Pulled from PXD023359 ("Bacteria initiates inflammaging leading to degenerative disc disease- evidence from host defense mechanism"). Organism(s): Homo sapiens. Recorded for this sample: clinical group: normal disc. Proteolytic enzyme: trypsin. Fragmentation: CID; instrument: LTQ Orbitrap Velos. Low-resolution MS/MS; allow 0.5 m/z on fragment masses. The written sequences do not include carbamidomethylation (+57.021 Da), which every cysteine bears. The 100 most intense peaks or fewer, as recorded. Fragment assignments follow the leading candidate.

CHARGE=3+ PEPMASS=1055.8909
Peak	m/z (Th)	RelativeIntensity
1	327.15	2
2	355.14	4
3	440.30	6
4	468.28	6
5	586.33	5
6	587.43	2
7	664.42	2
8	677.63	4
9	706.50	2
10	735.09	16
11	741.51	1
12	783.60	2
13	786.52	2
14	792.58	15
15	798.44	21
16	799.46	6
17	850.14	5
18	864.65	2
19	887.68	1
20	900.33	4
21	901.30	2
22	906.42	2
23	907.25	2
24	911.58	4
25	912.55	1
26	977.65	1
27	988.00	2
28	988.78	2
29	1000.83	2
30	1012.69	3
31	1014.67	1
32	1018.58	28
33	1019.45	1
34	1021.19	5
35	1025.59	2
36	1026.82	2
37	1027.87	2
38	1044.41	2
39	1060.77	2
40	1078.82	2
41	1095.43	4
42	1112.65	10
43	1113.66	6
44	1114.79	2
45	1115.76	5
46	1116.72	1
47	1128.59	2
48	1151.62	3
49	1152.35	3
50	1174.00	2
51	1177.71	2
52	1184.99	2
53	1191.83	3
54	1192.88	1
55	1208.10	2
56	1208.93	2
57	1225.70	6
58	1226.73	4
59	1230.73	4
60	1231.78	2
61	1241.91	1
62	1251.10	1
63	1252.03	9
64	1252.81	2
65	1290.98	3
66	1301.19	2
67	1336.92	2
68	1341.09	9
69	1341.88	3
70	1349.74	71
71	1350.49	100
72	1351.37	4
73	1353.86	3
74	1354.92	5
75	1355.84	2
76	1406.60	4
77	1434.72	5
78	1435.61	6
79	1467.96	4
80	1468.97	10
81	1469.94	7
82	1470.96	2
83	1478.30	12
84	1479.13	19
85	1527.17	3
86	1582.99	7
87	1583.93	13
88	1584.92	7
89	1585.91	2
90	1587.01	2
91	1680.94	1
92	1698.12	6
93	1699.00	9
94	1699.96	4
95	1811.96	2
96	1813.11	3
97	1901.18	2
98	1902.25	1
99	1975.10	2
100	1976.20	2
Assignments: 355.14 b4+ | 468.28 b5+ | 586.33 y4+ | 587.43 y4+ 13C | 677.63 y11++ | 798.44 y6+ | 799.46 y6+ 13C | 864.65 b9+ | 911.58 y7+ | 912.55 y7+ 13C | 988.00 y16++ | 1018.58 y27+++ or b19-H2O++ | 1027.87 b19++ | 1112.65 y9+ | 1113.66 y9+ 13C | 1151.62 y19++ | 1184.99 b22++ | 1191.83 b12+ | 1192.88 b12+ 13C | 1225.70 y10+ | 1226.73 y10+ 13C | 1252.03 y21++ | 1290.98 b24++ | 1301.19 y22++ | 1341.09 y23-H2O++ | 1349.74 y23++ | 1353.86 y11+ | 1354.92 b13+ | 1355.84 b13+ 13C | 1406.60 y24++ | 1467.96 b14+ | 1468.97 y12+ | 1469.94 y12+ 13C | 1478.30 y26++ | 1527.17 y27++ | 1582.99 b15+ | 1583.93 y13+ | 1584.92 y13+ 13C | 1698.12 b16+ | 1699.00 y14+ | 1699.96 y14+ 13C | 1811.96 y15+ | 1813.11 b17+
Matches:
#1 LPSGLPVSLLTLYLDN[Deamidated]N[Deamidated]KISNIPDEYFK: 98%
Calculated mass: 3164.6533 Da
Protein: Lumican (LUM, P51884)
Precursor neutral mass: 3164.651 Da
Residues the ladder does not order: S3-G4, S8-L9, L10-L12, S20-N21, P23-D24, E25-K28